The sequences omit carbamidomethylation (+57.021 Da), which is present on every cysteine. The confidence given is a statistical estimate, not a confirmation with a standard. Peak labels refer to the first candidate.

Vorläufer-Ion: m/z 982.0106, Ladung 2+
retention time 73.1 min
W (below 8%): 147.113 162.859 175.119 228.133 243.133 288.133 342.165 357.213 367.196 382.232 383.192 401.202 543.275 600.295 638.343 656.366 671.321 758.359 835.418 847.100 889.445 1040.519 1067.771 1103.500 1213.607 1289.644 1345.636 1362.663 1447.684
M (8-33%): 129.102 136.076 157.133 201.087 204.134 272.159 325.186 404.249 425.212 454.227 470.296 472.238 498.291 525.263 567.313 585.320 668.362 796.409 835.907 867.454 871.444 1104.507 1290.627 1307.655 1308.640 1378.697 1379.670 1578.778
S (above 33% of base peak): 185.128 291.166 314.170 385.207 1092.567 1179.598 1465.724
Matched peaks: 147.113 = y1 | 204.134 = y2 | 291.166 = y3 | 404.249 = y4 | 567.313 = y5 | 668.362 = y6 | 867.454 = y8 | 1092.567 = y10 | 1179.598 = y11 | 1307.655 = y12 | 1378.697 = y13 | 1465.724 = y14 | 185.128 = b2 | 314.170 = b3 | 385.207 = b4 | 498.291 = b5 | 585.320 = b6 | 656.366 = b7 | 871.444 = b9 | 129.102 = y1-H2O | 1289.644 = y12-H2O | 1290.627 = y12-NH3 | 367.196 = b4-H2O | 638.343 = b7-H2O | 1379.670 = b14-NH3 | 157.133 = a2 | 357.213 = a4 | 470.296 = a5 | 201.087 = int(EA) | 243.133 = int(LE) | 272.159 = int(AIS) | 401.202 = int(EAIS) | 425.212 = int(PQAQ) | 136.076 = Imm-Y
Ranked matches:
  ALEAISAQSPQAQTYLSGK | very high, 99%
Modified residues: none
Elemental formula: C85H139N23O30
Monoisotopic mass: 1962.0058 Da
Precursor mass error: +0.4 ppm
Matched intensity: 77%
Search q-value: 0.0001
Precursor neutral mass: 1962.007 Da
Order taken from the database: A1-L2, P10-Q11, A12-Q13

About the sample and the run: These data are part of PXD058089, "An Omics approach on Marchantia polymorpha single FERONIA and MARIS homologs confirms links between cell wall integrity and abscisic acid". Organism of origin: Marchantia polymorpha. Sample conditions: run type: fraction series; material: thallus with rhizoids; pooled conditions: Tak-1, Tak-2, Mpfer-1, Mpmri-1; extract: strong cation exchange fractionation; fraction: SCX fraction 5. For digestion, trypsin was used. Which instrument and fragmentation? Q Exactive Plus and HCD.